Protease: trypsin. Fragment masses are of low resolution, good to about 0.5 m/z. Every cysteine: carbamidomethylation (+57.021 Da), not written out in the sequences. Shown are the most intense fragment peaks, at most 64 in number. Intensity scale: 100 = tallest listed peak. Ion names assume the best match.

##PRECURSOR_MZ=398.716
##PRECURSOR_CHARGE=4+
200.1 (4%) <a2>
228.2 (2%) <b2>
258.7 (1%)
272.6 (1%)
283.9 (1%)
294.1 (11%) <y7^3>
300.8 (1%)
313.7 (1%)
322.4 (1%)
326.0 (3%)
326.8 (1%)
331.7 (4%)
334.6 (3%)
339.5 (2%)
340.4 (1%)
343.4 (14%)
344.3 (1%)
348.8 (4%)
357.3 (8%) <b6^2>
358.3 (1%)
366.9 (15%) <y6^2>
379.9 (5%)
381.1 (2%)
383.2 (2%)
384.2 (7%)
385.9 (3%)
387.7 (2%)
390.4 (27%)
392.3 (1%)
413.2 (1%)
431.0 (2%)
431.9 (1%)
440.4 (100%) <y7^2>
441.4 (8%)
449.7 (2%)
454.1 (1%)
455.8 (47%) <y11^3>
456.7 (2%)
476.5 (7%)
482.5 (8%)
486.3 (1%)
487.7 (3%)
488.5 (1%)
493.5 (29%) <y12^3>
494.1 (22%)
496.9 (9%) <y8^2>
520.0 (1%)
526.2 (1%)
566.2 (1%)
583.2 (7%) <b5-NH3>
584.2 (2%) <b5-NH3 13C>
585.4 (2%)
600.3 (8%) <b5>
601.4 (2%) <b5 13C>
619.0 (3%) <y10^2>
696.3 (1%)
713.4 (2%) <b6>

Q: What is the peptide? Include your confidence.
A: NLKDELFSEVNKR 0.99